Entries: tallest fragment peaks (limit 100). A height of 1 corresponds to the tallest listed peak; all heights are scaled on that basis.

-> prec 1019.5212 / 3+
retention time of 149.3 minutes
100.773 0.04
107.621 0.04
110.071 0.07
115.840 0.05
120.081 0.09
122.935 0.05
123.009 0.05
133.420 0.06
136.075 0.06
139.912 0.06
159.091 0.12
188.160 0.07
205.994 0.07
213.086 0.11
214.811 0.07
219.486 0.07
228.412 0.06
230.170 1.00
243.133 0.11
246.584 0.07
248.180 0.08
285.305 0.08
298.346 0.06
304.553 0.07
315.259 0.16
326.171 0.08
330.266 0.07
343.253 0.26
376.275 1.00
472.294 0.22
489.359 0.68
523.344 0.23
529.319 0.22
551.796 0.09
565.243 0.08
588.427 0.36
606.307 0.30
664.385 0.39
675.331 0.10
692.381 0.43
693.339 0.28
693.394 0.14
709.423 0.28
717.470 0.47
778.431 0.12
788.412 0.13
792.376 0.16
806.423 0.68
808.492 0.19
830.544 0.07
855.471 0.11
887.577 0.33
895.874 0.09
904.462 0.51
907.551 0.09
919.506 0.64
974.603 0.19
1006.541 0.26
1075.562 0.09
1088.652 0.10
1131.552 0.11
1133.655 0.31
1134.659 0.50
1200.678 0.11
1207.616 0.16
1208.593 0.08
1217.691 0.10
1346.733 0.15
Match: [TMT6plex]-NFDSIISSNC[Carbamidomethyl]TEELENSGIEVLK[TMT6plex]
Certainty: 98%
Modified residues: a TMT 6/10/11-plex tag on the N-terminus, carbamidomethylation on C10 and a TMT 6/10/11-plex tag on K23
Elemental formula: C125[13C]8H216N30[15N]2O47S
Calculated mass: 3055.5425 Da
Error: -0.3 ppm
Intensity explained: 52%
Backbone bonds with an ion: 14 of 22
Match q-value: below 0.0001
Stretches of unproven order: N1-D3, S8-N9, C10-L14, G18-I19
Ion assignments: immonium F 120.081 | intact tag 230.170 | int EL 243.133 | y1 376.275 | y2 489.359 | y3 588.427 | b3 606.307 | b4-H2O 675.331 | b4 693.339 | y4 717.470 | a5 778.431 | b5-H2O 788.412 | b5 806.423 | y6 887.577 | b6 919.506 | y7 974.603 | b7 1006.541 | b8-H2O 1075.562 | y8 1088.652 | b9 1207.616 | y9 1217.691

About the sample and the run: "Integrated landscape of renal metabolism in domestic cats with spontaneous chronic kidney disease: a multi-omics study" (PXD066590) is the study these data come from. The sample material stems from Felis catus. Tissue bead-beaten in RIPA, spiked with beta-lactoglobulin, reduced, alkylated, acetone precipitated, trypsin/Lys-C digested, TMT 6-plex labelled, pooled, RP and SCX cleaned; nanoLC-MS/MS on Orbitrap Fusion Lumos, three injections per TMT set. The sample: material: kidney cortex. Protein cleavage by trypsin. Source instrument: Orbitrap Fusion Lumos.